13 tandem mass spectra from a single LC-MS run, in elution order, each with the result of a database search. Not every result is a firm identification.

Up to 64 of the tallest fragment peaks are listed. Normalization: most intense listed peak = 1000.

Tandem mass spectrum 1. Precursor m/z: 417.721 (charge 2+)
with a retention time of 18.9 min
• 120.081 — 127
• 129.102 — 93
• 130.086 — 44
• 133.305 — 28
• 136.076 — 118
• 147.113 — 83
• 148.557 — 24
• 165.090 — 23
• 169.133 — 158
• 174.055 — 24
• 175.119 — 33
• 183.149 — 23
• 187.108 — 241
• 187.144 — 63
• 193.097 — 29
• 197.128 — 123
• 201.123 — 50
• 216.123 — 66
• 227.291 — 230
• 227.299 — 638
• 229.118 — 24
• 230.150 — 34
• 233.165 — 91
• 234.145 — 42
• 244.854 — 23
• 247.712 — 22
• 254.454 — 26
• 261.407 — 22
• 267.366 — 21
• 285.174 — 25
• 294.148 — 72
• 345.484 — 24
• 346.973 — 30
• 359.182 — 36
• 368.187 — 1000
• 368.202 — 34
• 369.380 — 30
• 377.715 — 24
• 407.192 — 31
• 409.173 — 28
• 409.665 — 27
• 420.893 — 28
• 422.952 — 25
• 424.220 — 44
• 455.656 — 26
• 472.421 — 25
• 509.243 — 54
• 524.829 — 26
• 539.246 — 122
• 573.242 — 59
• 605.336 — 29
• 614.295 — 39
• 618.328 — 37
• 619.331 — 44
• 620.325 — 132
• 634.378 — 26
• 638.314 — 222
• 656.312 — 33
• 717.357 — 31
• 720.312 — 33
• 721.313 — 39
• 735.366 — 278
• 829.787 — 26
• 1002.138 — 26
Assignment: VPVDW[Trp->Kynurenin]SK (very likely, 90%)
PTMs: oxidation to kynurenine on W5; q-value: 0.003; Precursor neutral mass: 833.427 Da
Explained peaks:
ion	m/z
y1+	147.113
y2+	234.145
y3+	424.220
y4+	539.246
y5+	638.314
y6+	735.366
y6++	368.187
b2+	197.128
y1-H2O+	129.102
y1-NH3+	130.086
y3-NH3+	407.192
y6-H2O+	717.357
y6-H2O++	359.182
a2+	169.133

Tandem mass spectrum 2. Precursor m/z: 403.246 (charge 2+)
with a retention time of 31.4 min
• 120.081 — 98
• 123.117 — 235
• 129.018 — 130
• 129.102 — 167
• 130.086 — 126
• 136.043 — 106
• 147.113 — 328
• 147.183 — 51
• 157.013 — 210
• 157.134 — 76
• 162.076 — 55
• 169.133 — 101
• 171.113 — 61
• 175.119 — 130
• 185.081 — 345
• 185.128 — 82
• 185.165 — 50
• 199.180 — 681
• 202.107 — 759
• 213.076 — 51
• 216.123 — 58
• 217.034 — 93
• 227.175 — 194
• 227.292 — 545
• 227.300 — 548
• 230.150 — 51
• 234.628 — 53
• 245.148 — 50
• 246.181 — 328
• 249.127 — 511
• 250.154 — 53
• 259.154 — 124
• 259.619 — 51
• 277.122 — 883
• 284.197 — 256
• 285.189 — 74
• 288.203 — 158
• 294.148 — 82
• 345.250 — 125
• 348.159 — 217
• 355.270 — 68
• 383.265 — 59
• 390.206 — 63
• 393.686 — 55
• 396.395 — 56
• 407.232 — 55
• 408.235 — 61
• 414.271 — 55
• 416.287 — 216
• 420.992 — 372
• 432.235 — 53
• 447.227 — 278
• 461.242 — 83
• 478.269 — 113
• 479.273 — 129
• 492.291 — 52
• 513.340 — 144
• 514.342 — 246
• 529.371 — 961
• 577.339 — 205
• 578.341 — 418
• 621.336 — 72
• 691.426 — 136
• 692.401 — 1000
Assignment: LM[Dioxidation]LAVVK (very likely, 90%)
PTMs: dioxidation on M2; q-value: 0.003; Precursor neutral mass: 804.477 Da
Explained peaks:
ion	m/z
y1+	147.113
y2+	246.181
y3+	345.250
y4+	416.287
y5+	529.371
y6+	692.401
b2+	277.122
b3+	390.206
b4+	461.242
y1-H2O+	129.102
y1-NH3+	130.086
a2+	249.127
internal LAV	284.197
internal M[Dioxidation]LA	348.159
internal LAVV	383.265
internal M[Dioxidation]LAV	447.227

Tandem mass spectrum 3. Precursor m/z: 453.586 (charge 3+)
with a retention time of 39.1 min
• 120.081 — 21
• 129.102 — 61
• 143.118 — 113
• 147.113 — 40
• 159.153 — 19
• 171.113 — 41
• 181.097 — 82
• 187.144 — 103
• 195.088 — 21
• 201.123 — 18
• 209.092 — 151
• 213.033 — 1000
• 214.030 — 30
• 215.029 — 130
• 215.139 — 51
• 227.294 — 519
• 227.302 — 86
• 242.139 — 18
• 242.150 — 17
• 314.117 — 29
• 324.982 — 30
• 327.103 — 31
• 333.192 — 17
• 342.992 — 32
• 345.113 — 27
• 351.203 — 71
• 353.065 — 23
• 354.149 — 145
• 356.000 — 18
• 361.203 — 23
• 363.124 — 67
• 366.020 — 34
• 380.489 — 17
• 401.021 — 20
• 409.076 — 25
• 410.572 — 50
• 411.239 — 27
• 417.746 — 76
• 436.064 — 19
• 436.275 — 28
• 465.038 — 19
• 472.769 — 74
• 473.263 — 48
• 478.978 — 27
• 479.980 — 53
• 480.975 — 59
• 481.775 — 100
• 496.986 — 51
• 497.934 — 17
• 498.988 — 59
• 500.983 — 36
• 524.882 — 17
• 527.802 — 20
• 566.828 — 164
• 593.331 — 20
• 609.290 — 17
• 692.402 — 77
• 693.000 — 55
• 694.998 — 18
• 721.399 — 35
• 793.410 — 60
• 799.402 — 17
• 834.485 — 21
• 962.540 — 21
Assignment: EPGLQIW[Trp->Kynurenin]RVEK (very likely, 85%)
PTMs: oxidation to kynurenine on W7; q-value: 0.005; Precursor neutral mass: 1357.736 Da
Explained peaks:
ion	m/z
y1+	147.113
y5+	721.399
y5++	361.203
y6+	834.485
y6++	417.746
y7+	962.540
y7++	481.775
y9++	566.828
y10+++	410.572
y1-H2O+	129.102
y7-H2O++	472.769
y7-NH3++	473.263
b2-H2O+	209.092

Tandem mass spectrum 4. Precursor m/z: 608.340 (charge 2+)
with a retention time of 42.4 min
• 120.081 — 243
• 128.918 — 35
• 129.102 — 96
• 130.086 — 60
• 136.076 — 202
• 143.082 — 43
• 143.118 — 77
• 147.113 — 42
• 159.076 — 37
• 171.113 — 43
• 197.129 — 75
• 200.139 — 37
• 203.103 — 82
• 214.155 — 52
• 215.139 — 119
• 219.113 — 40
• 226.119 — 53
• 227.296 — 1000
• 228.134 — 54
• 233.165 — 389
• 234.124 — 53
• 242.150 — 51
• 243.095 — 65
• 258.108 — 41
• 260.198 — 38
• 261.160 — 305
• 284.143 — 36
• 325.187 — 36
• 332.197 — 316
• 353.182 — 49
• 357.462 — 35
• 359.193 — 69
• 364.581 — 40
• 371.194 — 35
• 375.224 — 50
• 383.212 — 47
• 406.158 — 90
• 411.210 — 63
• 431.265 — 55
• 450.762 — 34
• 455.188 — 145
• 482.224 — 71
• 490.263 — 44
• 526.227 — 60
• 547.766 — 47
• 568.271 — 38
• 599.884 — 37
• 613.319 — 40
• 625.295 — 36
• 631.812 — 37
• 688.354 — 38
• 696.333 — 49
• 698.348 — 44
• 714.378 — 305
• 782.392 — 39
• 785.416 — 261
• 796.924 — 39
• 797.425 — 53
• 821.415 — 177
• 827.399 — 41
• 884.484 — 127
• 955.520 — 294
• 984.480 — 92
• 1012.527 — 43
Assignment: LFAVAPNQN[Deamidated]LK (very likely, 90%) or LFAVAPN[Deamidated]QNLK (long shot, 5%)
The fragments leave the site open.
PTMs: deamidation on N9; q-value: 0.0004; Precursor neutral mass: 1214.665 Da
Explained peaks (top candidate):
ion	m/z
y1+	147.113
y2+	260.198
y3+	375.224
y6+	714.378
y7+	785.416
y8+	884.484
y9+	955.520
b2+	261.160
b3+	332.197
b4+	431.265
y1-H2O+	129.102
y1-NH3+	130.086
a2+	233.165
internal AVA	242.150
internal PNQN[Deamidated]	455.188
internal PNQN[Deamidated]L	568.271
imm F	120.081

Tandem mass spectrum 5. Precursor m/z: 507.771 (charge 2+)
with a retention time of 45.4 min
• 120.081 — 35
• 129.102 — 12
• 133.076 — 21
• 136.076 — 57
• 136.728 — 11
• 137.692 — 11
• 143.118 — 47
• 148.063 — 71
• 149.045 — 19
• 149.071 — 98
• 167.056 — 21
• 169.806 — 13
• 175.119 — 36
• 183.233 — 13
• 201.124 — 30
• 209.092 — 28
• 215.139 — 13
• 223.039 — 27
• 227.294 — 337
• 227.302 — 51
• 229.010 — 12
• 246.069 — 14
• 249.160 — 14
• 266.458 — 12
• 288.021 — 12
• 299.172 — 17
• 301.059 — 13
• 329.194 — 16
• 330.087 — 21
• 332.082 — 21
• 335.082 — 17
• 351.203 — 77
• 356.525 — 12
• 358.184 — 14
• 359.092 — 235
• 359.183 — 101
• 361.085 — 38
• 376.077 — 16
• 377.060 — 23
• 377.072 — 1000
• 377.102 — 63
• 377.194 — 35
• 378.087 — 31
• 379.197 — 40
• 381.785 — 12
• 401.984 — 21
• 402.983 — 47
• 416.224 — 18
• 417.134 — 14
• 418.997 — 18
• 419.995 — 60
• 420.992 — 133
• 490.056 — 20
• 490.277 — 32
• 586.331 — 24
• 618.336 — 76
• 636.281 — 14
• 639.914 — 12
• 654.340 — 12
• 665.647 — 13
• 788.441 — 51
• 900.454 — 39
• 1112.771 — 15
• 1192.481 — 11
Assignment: EPGLQIW[Oxidation]R (toss-up, 40%)
Precursor neutral mass: 1013.527 Da
Explained peaks:
ion	m/z
y1+	175.119
y2+	377.194
y3+	490.277
y4+	618.336
y6+	788.441
y2-H2O+	359.183
b2-H2O+	209.092
b4-H2O+	379.197

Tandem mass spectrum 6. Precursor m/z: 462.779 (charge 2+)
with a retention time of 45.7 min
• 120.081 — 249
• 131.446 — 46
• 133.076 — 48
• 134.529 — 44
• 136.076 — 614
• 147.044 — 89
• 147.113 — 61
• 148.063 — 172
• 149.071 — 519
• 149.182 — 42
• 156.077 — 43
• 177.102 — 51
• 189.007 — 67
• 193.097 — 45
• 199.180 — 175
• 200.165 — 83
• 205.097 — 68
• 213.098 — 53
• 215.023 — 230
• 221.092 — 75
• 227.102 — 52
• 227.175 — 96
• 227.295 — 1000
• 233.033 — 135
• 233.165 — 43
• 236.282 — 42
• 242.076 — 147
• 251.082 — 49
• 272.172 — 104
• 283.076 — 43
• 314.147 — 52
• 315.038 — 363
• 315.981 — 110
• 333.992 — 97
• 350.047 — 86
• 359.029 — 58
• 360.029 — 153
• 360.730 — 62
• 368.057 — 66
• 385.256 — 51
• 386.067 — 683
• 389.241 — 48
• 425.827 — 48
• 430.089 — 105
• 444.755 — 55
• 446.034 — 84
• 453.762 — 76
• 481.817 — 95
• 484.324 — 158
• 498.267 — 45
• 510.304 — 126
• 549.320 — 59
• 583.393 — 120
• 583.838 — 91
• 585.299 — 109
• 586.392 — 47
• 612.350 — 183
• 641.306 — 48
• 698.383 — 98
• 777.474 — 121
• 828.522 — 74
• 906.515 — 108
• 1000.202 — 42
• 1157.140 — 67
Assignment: ILISLATGH (very likely, 90%)
PTMs: none; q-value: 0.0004; Precursor neutral mass: 923.543 Da
Explained peaks:
ion	m/z
y1+	156.077
y2+	213.098
y3+	314.147
y4++	193.097
y5+	498.267
y6+	585.299
y7+	698.383
b2+	227.175
a2+	199.180

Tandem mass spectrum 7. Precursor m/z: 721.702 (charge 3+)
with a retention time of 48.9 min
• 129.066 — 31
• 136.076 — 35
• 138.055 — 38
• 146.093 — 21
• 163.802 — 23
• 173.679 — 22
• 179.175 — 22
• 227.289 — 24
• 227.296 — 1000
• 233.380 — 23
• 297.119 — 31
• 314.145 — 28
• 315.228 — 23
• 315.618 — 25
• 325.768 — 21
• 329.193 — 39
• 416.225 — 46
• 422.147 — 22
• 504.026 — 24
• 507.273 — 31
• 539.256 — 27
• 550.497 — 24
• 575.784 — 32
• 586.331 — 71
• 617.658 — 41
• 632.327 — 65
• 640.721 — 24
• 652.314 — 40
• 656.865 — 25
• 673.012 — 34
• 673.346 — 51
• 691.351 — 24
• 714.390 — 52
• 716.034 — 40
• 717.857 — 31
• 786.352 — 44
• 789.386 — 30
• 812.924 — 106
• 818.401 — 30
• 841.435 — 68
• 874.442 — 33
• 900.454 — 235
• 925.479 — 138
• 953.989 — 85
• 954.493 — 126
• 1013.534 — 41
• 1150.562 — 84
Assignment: no reliable match
Precursor neutral mass: 2162.084 Da

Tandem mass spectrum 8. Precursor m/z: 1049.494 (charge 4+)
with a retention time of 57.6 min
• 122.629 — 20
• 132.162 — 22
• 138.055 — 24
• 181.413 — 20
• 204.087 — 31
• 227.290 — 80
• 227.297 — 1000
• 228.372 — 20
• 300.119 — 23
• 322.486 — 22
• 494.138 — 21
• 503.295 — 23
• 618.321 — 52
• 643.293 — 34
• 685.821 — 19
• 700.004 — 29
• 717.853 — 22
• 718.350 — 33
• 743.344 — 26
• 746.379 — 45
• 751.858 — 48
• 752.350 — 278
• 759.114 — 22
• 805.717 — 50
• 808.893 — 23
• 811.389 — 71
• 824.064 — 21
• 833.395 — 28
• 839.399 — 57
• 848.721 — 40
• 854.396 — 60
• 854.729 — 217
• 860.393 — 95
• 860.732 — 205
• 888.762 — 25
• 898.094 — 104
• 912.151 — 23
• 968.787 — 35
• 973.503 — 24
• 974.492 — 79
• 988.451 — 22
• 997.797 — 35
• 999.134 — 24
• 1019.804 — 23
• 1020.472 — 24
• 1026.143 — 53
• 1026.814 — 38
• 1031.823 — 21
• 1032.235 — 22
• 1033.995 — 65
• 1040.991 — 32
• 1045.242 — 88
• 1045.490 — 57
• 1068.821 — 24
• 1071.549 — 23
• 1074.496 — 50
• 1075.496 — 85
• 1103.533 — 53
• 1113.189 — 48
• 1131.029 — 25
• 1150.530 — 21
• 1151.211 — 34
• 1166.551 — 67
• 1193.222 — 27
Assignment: EQGLRDIASTPHELYRN[Deamidated]DYATM[Oxidation]LPDSTEIDQDTINR (likely, 65%) or EQGLRDIASTPHELYRNDYATM[Oxidation]LPDSTEIDQDTINR via the M+1 peak (long shot, 10%)
Deamidation and a 13C precursor both add about 1 Da.
Precursor neutral mass: 4193.947 Da
Explained peaks (top candidate):
ion	m/z
y4+	503.295
y5+	618.321
y6+	746.379
y8+	974.492
y9+	1103.533
y13++	752.350
y14++	808.893
b10+	1071.549
b13++	717.853
b21+++	811.389
b22+++	860.393
b23+++	898.094
b25+++	968.787
b26+++	997.797
b28+++	1074.496
b30+++	1150.530
b31+++	1193.222
y13-H2O++	743.344
parent-NH3++++	1045.242
internal PDS	300.119
internal PDSTEI	643.293
b13++ 13C	718.350
b22+++ 13C	860.732
parent-NH3++++ 13C	1045.490

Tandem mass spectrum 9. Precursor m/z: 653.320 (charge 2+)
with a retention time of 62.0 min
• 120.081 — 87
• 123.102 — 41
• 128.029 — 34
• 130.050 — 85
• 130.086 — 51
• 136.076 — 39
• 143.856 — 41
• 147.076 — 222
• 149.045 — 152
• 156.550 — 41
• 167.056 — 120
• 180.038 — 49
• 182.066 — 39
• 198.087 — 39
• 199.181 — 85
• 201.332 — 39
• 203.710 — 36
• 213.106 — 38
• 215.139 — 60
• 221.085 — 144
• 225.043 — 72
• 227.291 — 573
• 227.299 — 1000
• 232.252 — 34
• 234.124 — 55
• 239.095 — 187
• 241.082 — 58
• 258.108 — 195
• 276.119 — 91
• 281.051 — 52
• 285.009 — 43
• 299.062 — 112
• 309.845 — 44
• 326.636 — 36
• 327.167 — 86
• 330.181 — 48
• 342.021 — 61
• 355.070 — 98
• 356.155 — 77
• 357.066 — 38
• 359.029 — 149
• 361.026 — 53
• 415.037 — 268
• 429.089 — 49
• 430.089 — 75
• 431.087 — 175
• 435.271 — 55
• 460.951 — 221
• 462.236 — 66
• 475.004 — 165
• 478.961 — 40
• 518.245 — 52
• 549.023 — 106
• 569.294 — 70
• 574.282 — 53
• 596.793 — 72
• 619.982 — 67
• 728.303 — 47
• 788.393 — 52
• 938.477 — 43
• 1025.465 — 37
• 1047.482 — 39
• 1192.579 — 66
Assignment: LSFNPTQLEEQ (likely, 80%)
Precursor neutral mass: 1304.625 Da
Explained peaks:
ion	m/z
y1+	147.076
y2+	276.119
y4+	518.245
b4+	462.236
b7+	788.393
y1-NH3+	130.050
y2-H2O+	258.108
b3-H2O+	330.181
imm F	120.081

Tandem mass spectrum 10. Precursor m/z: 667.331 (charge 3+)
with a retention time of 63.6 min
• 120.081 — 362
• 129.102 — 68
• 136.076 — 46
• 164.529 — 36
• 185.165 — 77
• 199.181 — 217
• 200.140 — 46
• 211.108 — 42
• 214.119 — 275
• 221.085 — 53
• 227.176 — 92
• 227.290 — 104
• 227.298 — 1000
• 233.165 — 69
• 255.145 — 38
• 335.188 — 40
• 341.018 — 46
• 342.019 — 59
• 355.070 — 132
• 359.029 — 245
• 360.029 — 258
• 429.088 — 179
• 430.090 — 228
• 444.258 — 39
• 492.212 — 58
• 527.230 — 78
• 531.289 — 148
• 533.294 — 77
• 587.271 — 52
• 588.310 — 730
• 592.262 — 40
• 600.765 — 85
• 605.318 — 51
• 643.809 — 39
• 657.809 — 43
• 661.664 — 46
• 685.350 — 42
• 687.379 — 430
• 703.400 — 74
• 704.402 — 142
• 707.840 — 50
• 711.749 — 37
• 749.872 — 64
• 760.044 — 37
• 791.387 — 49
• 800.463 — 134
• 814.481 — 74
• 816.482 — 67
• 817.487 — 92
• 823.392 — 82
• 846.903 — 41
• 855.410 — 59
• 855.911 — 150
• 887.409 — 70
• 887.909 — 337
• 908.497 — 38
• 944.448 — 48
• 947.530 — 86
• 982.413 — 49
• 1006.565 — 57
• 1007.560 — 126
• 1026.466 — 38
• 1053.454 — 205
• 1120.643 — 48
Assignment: LLEM[Oxidation]EEQAAFLVGSATPR plus a sodium ion in place of a proton (+21.982 Da), site not determined (toss-up, 40%)
Precursor neutral mass: 1998.971 Da
Explained peaks:
ion	m/z
y4+	444.258
y5+	531.289
y6+	588.310
y7+	687.379
y8+	800.463
y9+	947.530
y16++	887.409
b2+	227.176
b8+	982.413
b9+	1053.454
y2-NH3+	255.145
y4-NH3++	214.119
y7-H2O++	335.188
y16-CH4SO++	855.410
a2+	199.181
imm F	120.081

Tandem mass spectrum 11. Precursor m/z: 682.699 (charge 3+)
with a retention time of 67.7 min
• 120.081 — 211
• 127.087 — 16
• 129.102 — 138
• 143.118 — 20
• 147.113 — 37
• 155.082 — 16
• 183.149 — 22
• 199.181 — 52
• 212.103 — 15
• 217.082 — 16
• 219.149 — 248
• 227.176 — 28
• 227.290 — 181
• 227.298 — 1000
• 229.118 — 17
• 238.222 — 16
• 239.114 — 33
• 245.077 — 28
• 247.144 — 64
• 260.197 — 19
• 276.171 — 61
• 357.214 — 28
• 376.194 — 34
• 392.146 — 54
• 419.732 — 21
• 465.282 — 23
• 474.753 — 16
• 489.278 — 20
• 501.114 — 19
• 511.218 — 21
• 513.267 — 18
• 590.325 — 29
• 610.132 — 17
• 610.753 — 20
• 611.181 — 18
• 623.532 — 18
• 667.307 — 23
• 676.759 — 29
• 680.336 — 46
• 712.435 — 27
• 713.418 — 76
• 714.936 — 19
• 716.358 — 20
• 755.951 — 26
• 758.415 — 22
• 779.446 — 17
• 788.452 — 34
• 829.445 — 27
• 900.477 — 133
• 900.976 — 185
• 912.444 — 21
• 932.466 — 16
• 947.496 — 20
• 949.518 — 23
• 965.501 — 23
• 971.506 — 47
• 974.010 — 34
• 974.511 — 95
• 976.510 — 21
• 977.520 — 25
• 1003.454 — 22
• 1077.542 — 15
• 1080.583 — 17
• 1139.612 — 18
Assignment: VFDEFKPLVEEPQN[Deamidated]LIK (toss-up, 60%) or VFDEFKPLVEEPQ[Deamidated]NLIK (long shot, 25%)
The fragments leave the site open.
Precursor neutral mass: 2045.075 Da
Explained peaks (top candidate):
ion	m/z
y1+	147.113
y2+	260.197
y6+	713.418
y6++	357.214
y8+	971.506
y15++	900.477
y16++	974.010
b2+	247.144
b8+	976.510
y1-H2O+	129.102
y16-NH3++	965.501
a2+	219.149
internal FDE	392.146
imm F	120.081
y15++ 13C	900.976
b8+ 13C	977.520

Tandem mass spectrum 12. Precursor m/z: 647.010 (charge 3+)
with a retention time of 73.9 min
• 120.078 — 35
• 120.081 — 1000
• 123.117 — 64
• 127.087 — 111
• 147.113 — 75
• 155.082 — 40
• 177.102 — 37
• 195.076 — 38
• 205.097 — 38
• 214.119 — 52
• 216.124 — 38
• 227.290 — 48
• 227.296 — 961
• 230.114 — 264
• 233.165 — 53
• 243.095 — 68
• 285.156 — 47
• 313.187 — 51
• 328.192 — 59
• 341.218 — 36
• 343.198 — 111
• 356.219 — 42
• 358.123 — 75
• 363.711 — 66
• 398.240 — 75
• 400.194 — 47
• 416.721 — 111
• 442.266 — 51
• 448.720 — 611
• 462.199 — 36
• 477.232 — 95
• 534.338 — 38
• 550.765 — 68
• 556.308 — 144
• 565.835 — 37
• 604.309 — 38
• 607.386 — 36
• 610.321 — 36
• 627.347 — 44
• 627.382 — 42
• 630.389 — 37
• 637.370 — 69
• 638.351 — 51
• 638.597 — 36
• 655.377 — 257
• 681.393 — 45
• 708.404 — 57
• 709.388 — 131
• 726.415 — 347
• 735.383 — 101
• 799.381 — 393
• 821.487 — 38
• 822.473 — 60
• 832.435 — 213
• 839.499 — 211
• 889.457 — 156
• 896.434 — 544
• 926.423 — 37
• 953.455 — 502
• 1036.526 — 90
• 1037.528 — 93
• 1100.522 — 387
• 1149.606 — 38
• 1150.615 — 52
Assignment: TQLVNVAIFGPPW[Trp->Kynurenin]M[Oxidation]AFK (likely, 80%) or TQLVNVAIFGPP[Oxidation]W[Trp->Kynurenin]MAFK (long shot, 5%)
The fragments leave the site open.
Precursor neutral mass: 1938.008 Da
Explained peaks (top candidate):
ion	m/z
y1+	147.113
y6+	799.381
y6++	400.194
y7+	896.434
y7++	448.720
y8+	953.455
y8++	477.232
y9+	1100.522
y9++	550.765
b2+	230.114
b3+	343.198
b4+	442.266
b5+	556.308
b6+	655.377
b7+	726.415
b8+	839.499
y6-CH4SO+	735.383
y7-CH4SO+	832.435
y7-CH4SO++	416.721
y8-CH4SO+	889.457
y9-CH4SO+	1036.526
y10-CH4SO+	1149.606
b6-H2O+	637.370
b6-NH3+	638.351
b7-H2O+	708.404
b7-NH3+	709.388
b8-H2O+	821.487
b8-NH3+	822.473
a6+	627.382
internal GP-CO	127.087
internal GP	155.082
internal FG-CO	177.102
internal FG	205.097
internal VN	214.119
internal NVA	285.156
internal VNV	313.187
internal QLV	341.218
internal NVAI	398.240
imm F	120.081
y9-CH4SO+ 13C	1037.528
y10-CH4SO+ 13C	1150.615

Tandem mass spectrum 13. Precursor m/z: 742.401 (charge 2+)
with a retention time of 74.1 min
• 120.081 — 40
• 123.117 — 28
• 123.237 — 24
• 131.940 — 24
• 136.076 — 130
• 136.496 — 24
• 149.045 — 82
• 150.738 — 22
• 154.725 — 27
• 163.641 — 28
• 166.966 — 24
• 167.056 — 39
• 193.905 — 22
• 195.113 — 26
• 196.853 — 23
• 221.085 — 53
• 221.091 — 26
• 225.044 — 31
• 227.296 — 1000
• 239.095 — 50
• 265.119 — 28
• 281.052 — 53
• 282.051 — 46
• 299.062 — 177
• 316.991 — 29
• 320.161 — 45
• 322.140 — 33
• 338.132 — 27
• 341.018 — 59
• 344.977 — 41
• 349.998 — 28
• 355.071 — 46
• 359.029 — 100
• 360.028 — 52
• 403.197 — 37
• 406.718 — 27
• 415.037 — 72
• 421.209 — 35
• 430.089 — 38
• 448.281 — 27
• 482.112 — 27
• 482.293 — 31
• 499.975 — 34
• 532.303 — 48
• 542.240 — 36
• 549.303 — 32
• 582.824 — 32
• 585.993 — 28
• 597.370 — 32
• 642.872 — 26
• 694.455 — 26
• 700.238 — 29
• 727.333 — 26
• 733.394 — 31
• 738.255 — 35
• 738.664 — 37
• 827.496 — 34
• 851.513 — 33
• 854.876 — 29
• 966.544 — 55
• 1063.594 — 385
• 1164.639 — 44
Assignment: VGYTPDW[Trp->Kynurenin]IFLLR (long shot, 35%)
Precursor neutral mass: 1482.787 Da
Explained peaks:
ion	m/z
y6+	851.513
y7+	966.544
y8+	1063.594
y8++	532.303
y9+	1164.639
y9++	582.824
b3+	320.161
b4+	421.209
b4-H2O+	403.197
parent-H2O++	733.394
internal GYT	322.140
imm F	120.081
imm Y	136.076

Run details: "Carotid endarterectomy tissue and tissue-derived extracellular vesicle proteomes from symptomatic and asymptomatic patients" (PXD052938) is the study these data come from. organism=Homo sapiens. Protease used: trypsin. Instrument: Orbitrap Exploris 480; fragmentation: HCD.